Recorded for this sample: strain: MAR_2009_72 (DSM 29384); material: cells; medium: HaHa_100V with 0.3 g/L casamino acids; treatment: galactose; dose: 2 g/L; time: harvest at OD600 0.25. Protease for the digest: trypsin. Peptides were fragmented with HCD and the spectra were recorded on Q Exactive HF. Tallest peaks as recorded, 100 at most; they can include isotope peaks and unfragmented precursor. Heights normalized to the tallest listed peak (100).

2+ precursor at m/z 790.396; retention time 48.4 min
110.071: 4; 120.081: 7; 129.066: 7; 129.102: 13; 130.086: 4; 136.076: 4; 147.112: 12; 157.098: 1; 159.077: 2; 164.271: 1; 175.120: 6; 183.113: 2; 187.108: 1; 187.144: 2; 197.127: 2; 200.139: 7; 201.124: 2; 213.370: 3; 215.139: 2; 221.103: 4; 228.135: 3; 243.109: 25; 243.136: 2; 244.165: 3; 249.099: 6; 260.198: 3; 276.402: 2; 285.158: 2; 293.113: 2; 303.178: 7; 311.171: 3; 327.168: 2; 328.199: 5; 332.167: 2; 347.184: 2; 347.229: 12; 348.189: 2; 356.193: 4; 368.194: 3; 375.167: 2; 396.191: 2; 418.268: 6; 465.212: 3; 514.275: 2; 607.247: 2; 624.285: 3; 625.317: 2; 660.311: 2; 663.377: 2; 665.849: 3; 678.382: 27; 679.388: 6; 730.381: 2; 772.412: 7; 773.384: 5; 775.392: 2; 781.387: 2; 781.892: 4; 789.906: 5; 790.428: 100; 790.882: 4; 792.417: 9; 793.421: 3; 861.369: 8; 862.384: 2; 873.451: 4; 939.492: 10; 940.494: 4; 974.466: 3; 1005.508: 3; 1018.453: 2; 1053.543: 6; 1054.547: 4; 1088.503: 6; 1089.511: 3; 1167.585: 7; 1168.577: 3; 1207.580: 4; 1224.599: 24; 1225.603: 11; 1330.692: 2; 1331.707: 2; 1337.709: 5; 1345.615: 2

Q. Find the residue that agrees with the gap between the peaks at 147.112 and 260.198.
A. Between the peaks lies a gap of 113.086, matching leucine or isoleucine (L/I), for which the residue mass is 113.084.

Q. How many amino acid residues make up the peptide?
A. Residue count: 15.

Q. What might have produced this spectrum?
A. GANLGNNFNPYASLK
Match probability: 99%

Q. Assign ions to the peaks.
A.
  147.112 y1
  260.198 y2
  347.229 y3
  418.268 y4
  678.382 y6
  792.417 y7
  939.492 y8
  1053.543 y9
  1167.585 y10
  1224.599 y11
  1337.709 y12
  129.066 b2
  243.109 b3
  356.193 b4
  129.102 y1-H2O
  130.086 y1-NH3
  775.392 y7-NH3
  1207.580 y11-NH3
  396.191 b5-NH3
  624.285 b7-NH3
  328.199 a4
  781.387 parent-H2O++
  781.892 parent-NH3++
  159.077 int(AS)
  183.113 int(SL-H2O)
  200.139 int(NL-CO)
  201.124 int(SL)
  228.135 int(NL)
  285.158 int(NLG)
  375.167 int(NPY)
  120.081 Imm-F
  136.076 Imm-Y
  679.388 y6 isotope
  793.421 y7 isotope
  940.494 y8 isotope
  1054.547 y9 isotope
  1225.603 y11 isotope

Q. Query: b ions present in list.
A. b2, b3 and b4.